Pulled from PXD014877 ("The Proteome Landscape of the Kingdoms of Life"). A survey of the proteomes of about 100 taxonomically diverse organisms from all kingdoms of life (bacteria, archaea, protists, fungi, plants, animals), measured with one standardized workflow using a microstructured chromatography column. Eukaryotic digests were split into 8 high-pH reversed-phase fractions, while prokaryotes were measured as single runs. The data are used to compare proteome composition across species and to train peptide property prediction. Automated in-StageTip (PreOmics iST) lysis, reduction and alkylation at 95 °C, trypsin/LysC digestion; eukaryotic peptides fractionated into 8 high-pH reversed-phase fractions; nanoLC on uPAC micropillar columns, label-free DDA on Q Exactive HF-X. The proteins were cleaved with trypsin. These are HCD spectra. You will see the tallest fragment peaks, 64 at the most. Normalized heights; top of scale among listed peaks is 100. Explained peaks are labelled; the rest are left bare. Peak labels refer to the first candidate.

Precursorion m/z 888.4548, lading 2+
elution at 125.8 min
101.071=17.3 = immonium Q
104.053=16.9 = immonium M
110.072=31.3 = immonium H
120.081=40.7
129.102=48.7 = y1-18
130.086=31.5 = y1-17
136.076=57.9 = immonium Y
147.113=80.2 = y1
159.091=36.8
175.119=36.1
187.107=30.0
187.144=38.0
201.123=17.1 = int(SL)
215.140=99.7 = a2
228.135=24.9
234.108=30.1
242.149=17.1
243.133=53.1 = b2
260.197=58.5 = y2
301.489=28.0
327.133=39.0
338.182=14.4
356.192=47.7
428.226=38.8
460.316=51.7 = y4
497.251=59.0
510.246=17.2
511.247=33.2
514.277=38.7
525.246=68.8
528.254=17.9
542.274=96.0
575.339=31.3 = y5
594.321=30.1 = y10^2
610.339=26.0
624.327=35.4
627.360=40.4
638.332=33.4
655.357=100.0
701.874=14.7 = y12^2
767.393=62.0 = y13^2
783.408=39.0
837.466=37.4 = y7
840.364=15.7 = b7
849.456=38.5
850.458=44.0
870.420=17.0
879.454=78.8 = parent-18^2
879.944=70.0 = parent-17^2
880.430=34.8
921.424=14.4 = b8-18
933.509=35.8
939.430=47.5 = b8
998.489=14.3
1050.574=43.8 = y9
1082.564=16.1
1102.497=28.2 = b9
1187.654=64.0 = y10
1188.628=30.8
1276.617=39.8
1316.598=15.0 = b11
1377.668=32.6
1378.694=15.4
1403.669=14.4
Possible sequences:
#1 EIMSQHNVYVDSLLK (confidence 0.99)
Mods: none
Elemental formula: C78H126N20O25S
Mass error: +1.5 ppm
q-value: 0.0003
Measured neutral mass: 1774.895 Da
Order not fixed by the main ion series: E1-I2, S4-Q5, S12-L13